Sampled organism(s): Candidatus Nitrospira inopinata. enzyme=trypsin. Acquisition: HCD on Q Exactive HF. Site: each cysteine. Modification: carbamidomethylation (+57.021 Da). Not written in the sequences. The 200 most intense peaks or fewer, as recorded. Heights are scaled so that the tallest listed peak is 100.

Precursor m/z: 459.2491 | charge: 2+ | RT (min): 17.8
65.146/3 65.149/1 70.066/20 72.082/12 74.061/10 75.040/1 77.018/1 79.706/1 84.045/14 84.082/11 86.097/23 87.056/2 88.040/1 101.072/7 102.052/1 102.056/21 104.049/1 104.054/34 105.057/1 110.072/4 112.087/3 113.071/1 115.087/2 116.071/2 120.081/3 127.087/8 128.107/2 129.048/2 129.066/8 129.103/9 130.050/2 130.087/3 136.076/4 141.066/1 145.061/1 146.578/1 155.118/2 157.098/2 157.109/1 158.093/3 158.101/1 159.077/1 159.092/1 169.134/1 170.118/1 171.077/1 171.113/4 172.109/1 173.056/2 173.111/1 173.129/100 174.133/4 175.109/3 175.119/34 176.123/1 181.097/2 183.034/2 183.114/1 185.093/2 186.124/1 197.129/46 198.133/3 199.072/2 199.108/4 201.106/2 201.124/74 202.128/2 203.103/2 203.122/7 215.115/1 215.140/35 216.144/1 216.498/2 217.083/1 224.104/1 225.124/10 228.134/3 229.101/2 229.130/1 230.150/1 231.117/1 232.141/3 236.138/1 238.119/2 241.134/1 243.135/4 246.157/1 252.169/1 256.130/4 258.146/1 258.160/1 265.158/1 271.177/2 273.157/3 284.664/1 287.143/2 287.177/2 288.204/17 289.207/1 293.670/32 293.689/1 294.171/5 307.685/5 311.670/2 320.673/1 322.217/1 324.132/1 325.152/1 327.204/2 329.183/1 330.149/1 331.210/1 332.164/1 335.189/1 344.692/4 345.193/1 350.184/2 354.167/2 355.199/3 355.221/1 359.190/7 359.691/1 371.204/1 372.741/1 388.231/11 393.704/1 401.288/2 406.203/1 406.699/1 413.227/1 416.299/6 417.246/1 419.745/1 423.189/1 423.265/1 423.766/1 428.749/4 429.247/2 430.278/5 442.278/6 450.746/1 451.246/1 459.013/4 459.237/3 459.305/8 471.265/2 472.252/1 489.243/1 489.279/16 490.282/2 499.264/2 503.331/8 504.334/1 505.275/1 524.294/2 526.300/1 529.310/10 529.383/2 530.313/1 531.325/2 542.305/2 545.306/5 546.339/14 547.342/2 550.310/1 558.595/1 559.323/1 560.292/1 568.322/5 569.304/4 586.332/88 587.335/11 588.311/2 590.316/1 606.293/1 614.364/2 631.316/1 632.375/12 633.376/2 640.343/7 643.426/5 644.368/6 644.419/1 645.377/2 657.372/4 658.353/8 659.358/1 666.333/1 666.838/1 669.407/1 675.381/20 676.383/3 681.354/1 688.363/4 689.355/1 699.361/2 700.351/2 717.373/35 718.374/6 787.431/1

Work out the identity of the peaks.
70.066 P immonium | 72.082 V immonium | 74.061 a1 | 104.054 M immonium | 105.057 M immonium iso1 | 112.087 R-17 immonium | 129.103 int(GV-28) | 141.066 int(TG-18) | 157.098 int(GV) | 157.109 y1-18 | 158.093 y1-17 | 159.077 int(TG) | 171.113 int(PT-28) | 173.129 a2 | 174.133 a2 iso1 | 175.119 y1 | 176.123 y1 iso1 | 181.097 int(PT-18) | 183.114 b2-18 | 199.108 int(PT) | 201.106 int(MP-28) | 201.124 b2 | 202.128 b2 iso1 | 203.122 int(VM-28) | 215.115 y2-17 | 229.101 int(MP) | 231.117 int(VM) | 232.141 y2 | 236.138 y5-18(2+) | 238.119 int(PTG-18) | 256.130 int(PTG) | 258.146 int(TGV) | 284.664 y6-18(2+) | 293.670 y6(2+) | 294.171 y6(2+) iso1 | 330.149 int(MPT) | 331.210 y3 | 332.164 b3 | 350.184 y7-18(2+) | 355.199 int(PTGV) | 359.190 y7(2+) | 359.691 y7(2+) iso1 | 371.204 y4-17 | 388.231 y4 | 471.265 y5-18 | 472.252 y5-17 | 489.279 y5 | 490.282 y5 iso1 | 568.322 y6-18 | 569.304 y6-17 | 586.332 y6 | 587.335 y6 iso1 | 699.361 y7-18 | 700.351 y7-17 | 717.373 y7 | 718.374 y7 iso1

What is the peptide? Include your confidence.
1. TVMPTGVGR (confident, 99%)

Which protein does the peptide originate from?
Multicopper oxidase (NITINOP_1014, A0A0S4KPR2), residues 2163 to 2171.